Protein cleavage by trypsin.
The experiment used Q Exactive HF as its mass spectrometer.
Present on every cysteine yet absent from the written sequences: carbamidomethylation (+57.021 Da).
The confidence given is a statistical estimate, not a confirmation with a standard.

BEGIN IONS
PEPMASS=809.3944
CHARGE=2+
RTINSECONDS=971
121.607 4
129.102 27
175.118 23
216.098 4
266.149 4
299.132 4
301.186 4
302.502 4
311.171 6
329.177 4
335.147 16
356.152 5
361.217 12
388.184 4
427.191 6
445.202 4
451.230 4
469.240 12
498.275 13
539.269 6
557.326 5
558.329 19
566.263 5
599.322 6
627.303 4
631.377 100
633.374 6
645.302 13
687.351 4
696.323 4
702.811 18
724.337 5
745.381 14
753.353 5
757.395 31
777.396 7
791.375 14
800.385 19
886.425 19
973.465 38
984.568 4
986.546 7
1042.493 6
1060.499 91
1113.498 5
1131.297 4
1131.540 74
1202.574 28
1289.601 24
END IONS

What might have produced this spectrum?
LGGTSAASSEGTTHSVR
Estimated probability: 99%
Other candidates: none close

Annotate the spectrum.
1060.499  y10
1131.540  y11
973.465  y9
757.395  y7
1202.574  y12
1289.601  y13
175.118  y1
800.385  p-H2O++
886.425  y8
645.302  y13++
498.275  y4
469.240  b6-H2O
361.217  y3
599.322  y5
1042.493  y10-H2O
311.171  b4-H2O
427.191  int(TTHS)
566.263  y11++
724.337  y15++
301.186  a4
627.303  b8-H2O
329.177  b4
216.098  int(GGT)